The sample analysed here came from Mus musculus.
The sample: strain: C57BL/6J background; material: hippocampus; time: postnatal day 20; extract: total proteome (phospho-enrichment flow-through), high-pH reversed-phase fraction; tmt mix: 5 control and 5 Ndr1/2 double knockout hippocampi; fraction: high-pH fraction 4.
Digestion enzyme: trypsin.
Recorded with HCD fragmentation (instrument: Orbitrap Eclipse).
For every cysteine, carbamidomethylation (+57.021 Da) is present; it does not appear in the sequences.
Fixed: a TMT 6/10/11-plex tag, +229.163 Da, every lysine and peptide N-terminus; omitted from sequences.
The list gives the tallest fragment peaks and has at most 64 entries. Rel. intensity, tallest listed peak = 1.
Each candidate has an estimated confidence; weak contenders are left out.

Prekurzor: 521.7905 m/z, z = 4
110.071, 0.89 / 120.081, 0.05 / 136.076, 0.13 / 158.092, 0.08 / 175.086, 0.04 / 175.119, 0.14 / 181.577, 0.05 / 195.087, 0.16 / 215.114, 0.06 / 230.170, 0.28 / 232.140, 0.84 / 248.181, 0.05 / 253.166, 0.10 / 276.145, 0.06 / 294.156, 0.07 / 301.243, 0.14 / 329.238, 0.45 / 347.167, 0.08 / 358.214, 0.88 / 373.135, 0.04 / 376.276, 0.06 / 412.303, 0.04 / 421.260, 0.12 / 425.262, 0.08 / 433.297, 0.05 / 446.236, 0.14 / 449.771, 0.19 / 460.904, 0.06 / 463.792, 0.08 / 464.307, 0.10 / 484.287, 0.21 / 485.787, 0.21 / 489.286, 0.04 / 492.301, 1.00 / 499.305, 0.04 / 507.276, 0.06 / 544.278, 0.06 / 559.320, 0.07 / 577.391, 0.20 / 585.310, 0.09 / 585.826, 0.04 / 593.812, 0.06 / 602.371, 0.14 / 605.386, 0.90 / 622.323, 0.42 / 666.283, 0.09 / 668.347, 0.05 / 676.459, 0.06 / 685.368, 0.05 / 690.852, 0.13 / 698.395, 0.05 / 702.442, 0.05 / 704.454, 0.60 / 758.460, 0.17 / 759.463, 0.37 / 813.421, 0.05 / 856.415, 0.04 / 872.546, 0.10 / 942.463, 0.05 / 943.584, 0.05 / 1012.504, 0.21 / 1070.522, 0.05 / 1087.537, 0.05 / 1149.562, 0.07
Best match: VYIVHGVQEDLRVDGR, probability 99%
Mods: only the fixed ones | Elemental formula: C89[13C]4H151N26[15N]O27 | Calculated mass: 2083.1377 Da | Error: -2.3 ppm | Explained intensity: 78% | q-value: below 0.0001 | Species: Mus musculus | Observed mass: 2083.133 Da
Interpreted peaks: y1 175.12 | y2 232.14 | y3 347.17 | y4 446.24 | y6^2 358.21 | y9^2 544.28 | y10^2 593.81 | y11^2 622.32 | y12^2 690.85 | y12^3 460.90 | b1 329.24 | b2 492.30 | b3 605.39 | b4 704.45 | b5^2 421.26 | b6^2 449.77 | b7^2 499.31 | b10^2 685.37 | y1-17 158.09 | y2-17 215.11 | y5-17 585.31 | y6-17 698.40 | y7-17 813.42 | y8-17 942.46 | y9-17 1070.52 | a1 301.24 | a2 464.31 | a3 577.39 | a4 676.46 | int. HG 195.09 | int. VHG 294.16 | int. QED 373.14 | int. DLRV 484.29 | immonium H 110.07 | immonium Y 136.08 | whole tag 230.17